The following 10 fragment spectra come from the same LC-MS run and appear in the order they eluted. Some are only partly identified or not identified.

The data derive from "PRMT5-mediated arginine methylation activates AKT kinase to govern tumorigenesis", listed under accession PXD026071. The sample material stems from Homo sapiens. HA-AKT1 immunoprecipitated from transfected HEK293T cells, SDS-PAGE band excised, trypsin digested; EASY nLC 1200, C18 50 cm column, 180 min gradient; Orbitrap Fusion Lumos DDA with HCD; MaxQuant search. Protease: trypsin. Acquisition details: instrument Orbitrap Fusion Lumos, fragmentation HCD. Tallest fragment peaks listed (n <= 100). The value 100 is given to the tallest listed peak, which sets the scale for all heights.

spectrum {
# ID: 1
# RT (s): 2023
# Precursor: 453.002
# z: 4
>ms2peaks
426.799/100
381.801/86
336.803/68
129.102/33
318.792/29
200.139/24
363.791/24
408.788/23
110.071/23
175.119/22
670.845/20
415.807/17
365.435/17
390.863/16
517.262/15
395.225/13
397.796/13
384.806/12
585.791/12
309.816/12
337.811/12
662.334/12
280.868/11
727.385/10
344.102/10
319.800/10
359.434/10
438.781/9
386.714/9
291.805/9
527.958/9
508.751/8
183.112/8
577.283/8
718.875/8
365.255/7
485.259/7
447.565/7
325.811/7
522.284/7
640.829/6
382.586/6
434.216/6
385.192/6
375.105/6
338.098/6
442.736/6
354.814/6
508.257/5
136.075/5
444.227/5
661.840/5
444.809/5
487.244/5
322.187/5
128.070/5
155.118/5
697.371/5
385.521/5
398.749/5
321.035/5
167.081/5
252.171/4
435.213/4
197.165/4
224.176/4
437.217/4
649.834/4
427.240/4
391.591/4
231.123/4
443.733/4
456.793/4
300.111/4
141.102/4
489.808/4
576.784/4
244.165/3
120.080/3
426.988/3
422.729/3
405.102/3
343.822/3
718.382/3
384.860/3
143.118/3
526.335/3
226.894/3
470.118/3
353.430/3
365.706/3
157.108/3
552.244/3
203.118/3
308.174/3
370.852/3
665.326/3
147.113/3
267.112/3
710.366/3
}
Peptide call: NLKLGIHEDSTNRRR [strong, 85%]
Mods: none | Organism: Homo sapiens | Precursor neutral mass: 1807.979 Da
Ion assignments: immonium H (110.071), y1-H2O (157.108), y1 (175.119), a2 (200.139), y3²⁺ (244.165), int(GIH) (308.174), y6-NH3²⁺ (386.714), y9³⁺ (390.863), y6²⁺ (395.225), int(GIHE) (437.217), y7-H2O²⁺ (443.733), y7-NH3²⁺ (444.227), y11³⁺ (447.565), y12³⁺ (485.259), y8-H2O²⁺ (508.257), y8-NH3²⁺ (508.751), y8²⁺ (517.262), b5 (526.335), y13³⁺ (527.958), y9-H2O²⁺ (576.784), y9-NH3²⁺ (577.283), y9²⁺ (585.791), b12²⁺ (661.840), y11-NH3²⁺ (662.334), y11²⁺ (670.845), y12-H2O²⁺ (718.382), y12-NH3²⁺ (718.875), y12²⁺ (727.385)

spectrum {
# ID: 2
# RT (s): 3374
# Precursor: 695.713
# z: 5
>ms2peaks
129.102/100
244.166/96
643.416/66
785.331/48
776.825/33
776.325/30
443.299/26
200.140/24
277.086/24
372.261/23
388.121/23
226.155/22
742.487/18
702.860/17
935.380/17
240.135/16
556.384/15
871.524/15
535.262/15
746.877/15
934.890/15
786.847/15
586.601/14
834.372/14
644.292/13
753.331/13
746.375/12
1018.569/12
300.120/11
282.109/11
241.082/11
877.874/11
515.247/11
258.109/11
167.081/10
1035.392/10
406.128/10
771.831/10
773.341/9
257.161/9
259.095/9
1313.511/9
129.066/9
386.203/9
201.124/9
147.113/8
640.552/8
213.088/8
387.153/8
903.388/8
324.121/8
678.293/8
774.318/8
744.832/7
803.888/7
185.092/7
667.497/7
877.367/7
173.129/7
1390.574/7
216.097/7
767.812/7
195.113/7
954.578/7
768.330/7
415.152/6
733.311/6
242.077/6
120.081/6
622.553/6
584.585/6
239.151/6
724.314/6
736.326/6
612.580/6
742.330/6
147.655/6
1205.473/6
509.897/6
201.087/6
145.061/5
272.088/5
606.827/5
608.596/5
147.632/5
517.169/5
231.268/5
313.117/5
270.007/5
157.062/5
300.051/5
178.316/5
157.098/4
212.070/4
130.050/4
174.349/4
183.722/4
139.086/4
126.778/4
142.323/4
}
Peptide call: unassigned
Precursor neutral mass: 3473.529 Da
Part of the spectrum fits: KQEEEEM(ox)DFRSGSPSDNSGAEEM(ox)EVSLAKPK, charge 5, m/z 695.51; its peaks: y1 (147.113), y2 (244.166), b2 (257.161), y3 (372.261), b3 (386.203), y4 (443.299), b4 (515.247), y5 (556.384), y6 (643.416), b5 (644.292), y7 (742.487), y8 (871.524), b8 (1035.392)

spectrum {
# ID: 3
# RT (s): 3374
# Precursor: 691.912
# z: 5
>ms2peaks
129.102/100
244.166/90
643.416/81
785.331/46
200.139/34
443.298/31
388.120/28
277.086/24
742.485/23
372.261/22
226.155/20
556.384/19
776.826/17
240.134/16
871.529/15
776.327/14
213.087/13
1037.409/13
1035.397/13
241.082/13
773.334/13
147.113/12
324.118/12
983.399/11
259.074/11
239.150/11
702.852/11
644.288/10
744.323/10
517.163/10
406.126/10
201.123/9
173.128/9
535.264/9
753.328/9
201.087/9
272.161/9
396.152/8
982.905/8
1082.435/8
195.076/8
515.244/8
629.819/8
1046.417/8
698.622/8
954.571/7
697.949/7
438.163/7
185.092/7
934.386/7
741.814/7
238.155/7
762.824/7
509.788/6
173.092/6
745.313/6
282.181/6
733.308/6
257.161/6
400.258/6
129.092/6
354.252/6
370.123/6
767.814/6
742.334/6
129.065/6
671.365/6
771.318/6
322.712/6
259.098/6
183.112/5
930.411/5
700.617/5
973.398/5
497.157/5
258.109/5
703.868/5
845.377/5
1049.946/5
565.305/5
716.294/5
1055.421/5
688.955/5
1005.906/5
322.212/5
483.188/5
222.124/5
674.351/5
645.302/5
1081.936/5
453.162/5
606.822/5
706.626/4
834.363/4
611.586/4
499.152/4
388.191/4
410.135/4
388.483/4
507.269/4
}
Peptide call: KQEEEEMDFR(me)SGSPSDNSGAEEMEVSLAKPK [moderate, 80%]
Precursor neutral mass: 3454.524 Da
Ion assignments: y1-H2O (129.102), y1 (147.113), b3-NH3²⁺ (185.092), y2-H2O (226.155), b2-H2O (239.150), b2-NH3 (240.134), y2 (244.166), b2 (257.161), int(GAE) (258.109), int(SLA) (272.161), y6²⁺ (322.212), y3-H2O (354.252), y3 (372.261), int(SLAK) (400.258), y4 (443.298), b4 (515.244), y5 (556.384), y6 (643.416), b5 (644.288), y7 (742.485), b6 (773.334), y8 (871.529)

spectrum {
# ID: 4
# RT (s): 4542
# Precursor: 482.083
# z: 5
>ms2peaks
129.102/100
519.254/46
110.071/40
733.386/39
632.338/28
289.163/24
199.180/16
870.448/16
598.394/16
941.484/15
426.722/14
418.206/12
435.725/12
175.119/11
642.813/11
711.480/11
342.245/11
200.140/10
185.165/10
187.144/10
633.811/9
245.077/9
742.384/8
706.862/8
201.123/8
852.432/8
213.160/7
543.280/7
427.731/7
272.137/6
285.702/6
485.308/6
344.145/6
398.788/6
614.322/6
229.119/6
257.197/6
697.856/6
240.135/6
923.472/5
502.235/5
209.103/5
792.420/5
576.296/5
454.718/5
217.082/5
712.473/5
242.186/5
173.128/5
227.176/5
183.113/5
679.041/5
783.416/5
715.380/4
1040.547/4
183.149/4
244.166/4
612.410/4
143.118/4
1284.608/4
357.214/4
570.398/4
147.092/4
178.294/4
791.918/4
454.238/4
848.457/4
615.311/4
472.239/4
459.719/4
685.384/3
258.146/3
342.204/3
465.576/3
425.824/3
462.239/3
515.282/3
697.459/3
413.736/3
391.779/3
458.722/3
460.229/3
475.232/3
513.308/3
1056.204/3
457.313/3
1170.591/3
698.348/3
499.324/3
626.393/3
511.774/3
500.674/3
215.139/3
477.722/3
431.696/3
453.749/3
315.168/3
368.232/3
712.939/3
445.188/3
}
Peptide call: ILKKEVIVAKDEVAHTLTENR [very strong, 99%]
Mods: none | Organism: Homo sapiens | Precursor neutral mass: 2405.379 Da
Ion assignments: immonium H (110.071), y1 (175.119), int(VI-CO) (185.165), int(TL-CO) (187.144), a2 (199.180), int(AK) (200.140), int(EV-CO) (201.123), int(AH) (209.103), int(VI) (213.160), int(TL) (215.139), int(DE-CO) (217.082), b2 (227.176), int(EV) (229.119), int(KE-H2O) (240.135), b4²⁺ (242.186), int(DE) (245.077), int(KK) (257.197), int(KE) (258.146), y2-NH3 (272.137), y2 (289.163), int(AKD) (315.168), int(EVI) (342.204), int(DEV) (344.145), int(KEV) (357.214), y3 (418.206), y7-H2O²⁺ (426.722), y7²⁺ (435.725), y8-H2O²⁺ (462.239), int(KDEV) (472.239), int(KKEV) (485.308), int(LKKE) (499.324), y9-H2O²⁺ (511.774), y4 (519.254), y10-H2O²⁺ (576.296), b5 (612.410), y5-H2O (614.322), y5-NH3 (615.311), y5 (632.338), y11-H2O²⁺ (633.811), y11²⁺ (642.813), y12-H2O²⁺ (697.856), y12-NH3²⁺ (698.348), y12²⁺ (706.862), b6 (711.480), y6-H2O (715.380), y6 (733.386), y13²⁺ (742.384), y14²⁺ (791.918), y14²⁺ isotope (792.420), y15²⁺ (848.457), y7-H2O (852.432), y7 (870.448), y8-H2O (923.472), y8 (941.484), y9 (1040.547), y11 (1284.608)

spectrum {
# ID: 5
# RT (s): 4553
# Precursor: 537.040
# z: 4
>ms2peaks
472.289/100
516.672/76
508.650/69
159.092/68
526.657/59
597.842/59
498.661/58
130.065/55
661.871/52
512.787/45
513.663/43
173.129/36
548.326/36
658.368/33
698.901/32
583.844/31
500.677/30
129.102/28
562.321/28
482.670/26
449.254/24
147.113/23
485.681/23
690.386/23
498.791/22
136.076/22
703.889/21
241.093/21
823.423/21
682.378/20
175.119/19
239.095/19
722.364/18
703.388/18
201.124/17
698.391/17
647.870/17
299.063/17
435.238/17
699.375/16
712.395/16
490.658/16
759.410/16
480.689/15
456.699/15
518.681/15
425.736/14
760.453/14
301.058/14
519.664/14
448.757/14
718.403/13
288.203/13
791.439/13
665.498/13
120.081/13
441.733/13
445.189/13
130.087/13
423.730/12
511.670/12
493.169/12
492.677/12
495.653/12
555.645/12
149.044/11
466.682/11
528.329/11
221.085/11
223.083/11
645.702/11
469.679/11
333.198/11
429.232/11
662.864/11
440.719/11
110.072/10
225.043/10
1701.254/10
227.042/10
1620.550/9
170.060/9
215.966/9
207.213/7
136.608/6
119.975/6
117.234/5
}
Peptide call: VARELGRNQVAQTWTM(ox)LR [very strong, 99%]
Mods: oxidation on M16 | Organism: Homo sapiens | Precursor neutral mass: 2144.131 Da
Ion assignments: immonium W (159.092), y1 (175.119), y2 (288.203), y3 (435.238), b8²⁺ (448.757), y4-CH4SO (472.289), b9²⁺ (512.787), b10²⁺ (562.321), b11²⁺ (597.842), y5-CH4SO (658.368), b12²⁺ (661.871), b13-H2O²⁺ (703.388), b13-NH3²⁺ (703.889), b13²⁺ (712.395), y5 (722.364), y6 (823.423)

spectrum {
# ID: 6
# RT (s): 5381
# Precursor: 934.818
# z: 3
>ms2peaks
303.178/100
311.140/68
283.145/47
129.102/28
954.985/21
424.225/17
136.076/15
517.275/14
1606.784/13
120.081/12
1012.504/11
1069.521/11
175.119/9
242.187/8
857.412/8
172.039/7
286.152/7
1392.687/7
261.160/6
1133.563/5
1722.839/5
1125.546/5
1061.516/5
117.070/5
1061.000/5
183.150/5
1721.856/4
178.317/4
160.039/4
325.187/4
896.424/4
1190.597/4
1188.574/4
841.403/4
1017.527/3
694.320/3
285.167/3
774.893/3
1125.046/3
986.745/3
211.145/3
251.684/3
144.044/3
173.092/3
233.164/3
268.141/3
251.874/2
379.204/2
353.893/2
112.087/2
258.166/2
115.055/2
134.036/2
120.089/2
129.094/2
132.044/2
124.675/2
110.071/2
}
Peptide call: YFLLKNDGTFIGYKERPQDVDQR [strong, 90%]
Mods: none | Organism: Homo sapiens | Precursor neutral mass: 2801.432 Da
Ion assignments: immonium R-NH3 (112.087), immonium F (120.081), immonium Y (136.076), y1 (175.119), int(FL-CO) (233.164), int(LK) (242.187), int(FL) (261.160), a2 (283.145), y2-H2O (285.167), y2-NH3 (286.152), y2 (303.178), b2 (311.140), b3 (424.225), y4 (517.275), y7 (857.412), y16²⁺ (954.985), y17²⁺ (1012.504), y18-NH3²⁺ (1061.000), y18²⁺ (1069.521), y19-NH3²⁺ (1125.046), y19-NH3²⁺ isotope (1125.546), y19²⁺ (1133.563)

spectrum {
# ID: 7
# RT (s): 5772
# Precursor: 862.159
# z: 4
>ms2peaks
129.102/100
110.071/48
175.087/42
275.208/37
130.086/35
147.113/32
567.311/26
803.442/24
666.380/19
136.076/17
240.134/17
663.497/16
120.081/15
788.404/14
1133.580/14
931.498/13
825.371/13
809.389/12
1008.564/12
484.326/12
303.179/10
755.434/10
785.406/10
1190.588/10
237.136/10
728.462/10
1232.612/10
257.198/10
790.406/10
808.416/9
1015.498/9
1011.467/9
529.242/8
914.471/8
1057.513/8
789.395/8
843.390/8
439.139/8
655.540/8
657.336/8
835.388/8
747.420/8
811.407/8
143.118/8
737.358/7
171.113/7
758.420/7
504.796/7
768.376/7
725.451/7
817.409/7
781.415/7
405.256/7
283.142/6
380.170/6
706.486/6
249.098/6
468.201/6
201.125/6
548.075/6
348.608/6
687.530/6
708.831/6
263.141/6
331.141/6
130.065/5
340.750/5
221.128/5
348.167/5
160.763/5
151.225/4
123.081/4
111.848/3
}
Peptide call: no reliable match
Precursor neutral mass: 3444.607 Da

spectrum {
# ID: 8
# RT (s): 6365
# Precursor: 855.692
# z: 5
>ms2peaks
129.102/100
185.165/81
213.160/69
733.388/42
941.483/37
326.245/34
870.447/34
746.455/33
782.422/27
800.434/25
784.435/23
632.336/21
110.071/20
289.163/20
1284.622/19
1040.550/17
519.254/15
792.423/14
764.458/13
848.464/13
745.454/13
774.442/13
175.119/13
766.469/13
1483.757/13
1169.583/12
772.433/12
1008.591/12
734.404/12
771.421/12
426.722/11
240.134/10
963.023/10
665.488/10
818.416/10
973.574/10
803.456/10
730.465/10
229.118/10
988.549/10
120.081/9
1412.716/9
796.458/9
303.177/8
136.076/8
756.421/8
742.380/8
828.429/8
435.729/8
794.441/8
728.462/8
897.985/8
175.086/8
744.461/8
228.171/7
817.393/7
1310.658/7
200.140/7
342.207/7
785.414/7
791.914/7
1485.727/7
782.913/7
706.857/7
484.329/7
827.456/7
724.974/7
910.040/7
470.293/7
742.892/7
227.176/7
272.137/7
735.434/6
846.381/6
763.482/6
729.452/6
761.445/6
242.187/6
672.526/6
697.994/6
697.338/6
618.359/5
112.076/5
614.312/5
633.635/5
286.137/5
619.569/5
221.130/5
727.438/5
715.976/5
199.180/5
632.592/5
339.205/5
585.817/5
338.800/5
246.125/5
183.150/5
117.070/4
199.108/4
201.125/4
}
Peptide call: no peptide assigned
Precursor neutral mass: 4273.424 Da

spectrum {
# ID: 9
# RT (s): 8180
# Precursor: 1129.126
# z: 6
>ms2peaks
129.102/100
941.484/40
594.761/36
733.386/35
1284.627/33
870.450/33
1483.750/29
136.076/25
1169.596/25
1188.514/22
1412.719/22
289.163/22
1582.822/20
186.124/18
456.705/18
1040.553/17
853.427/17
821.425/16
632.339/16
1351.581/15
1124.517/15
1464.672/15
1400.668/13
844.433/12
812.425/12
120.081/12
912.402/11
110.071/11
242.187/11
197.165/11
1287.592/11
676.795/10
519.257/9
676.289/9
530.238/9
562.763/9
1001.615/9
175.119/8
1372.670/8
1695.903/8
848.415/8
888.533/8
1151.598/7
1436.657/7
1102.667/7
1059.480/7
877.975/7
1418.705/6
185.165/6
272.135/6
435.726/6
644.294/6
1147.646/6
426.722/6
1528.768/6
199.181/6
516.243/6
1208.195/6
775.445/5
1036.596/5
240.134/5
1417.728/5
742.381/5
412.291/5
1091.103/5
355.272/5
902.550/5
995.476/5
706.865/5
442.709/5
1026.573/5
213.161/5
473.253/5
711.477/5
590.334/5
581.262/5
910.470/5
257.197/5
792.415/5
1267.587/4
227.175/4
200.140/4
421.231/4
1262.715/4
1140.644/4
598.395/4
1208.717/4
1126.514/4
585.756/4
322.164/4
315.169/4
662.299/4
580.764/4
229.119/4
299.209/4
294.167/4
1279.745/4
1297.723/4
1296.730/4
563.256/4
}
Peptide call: none found
Precursor neutral mass: 6768.712 Da

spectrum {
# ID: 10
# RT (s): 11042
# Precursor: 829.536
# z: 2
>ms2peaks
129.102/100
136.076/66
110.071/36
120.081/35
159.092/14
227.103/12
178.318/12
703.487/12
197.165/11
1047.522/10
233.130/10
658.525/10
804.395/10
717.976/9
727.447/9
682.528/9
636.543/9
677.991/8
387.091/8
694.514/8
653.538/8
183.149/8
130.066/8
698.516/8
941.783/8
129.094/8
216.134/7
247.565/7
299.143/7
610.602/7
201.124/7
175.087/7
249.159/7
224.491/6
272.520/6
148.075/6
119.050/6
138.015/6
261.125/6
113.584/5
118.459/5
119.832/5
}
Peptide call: no peptide assigned
Precursor neutral mass: 1657.057 Da